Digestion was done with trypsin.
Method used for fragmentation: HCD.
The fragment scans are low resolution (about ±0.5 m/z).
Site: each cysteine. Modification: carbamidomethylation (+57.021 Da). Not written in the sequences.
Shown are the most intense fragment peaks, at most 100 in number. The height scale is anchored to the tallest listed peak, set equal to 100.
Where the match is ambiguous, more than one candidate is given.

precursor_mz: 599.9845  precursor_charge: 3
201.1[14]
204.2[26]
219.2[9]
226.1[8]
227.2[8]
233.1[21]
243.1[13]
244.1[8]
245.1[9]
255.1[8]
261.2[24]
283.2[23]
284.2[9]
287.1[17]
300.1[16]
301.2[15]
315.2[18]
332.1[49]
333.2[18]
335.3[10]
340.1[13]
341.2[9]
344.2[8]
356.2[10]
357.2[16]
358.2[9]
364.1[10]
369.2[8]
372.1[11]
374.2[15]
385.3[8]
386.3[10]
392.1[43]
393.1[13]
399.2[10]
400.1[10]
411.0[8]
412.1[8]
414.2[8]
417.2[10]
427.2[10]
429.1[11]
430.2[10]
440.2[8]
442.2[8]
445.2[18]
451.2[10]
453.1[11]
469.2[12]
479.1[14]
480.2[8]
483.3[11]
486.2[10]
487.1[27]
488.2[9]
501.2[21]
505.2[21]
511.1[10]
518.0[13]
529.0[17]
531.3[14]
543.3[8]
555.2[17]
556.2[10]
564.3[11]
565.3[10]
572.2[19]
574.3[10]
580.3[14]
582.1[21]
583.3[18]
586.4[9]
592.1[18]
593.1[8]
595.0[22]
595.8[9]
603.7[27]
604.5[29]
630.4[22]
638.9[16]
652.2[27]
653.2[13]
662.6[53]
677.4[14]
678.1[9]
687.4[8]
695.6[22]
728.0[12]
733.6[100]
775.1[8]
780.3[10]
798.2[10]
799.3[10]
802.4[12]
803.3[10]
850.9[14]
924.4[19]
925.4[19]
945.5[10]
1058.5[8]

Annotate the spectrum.
- y(2), 204.2
- b(3), 332.1
- y(4), 392.1
- y(4) iso1, 393.1
- b(4)-H2O, 427.2
- b(4), 445.2
- y(5), 505.2
- y(11)^2, 555.2
- b(5)-H2O or b(11)^2, 574.3
- y(12)^2, 603.7
- y(6), 652.2
- y(6) iso1, 653.2
- y(13)^2, 677.4
- y(14)^2, 733.6
- y(7), 780.3
- y(9), 924.4

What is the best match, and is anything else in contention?
1. IAFLFPGQGSQFIGMGK, 0.99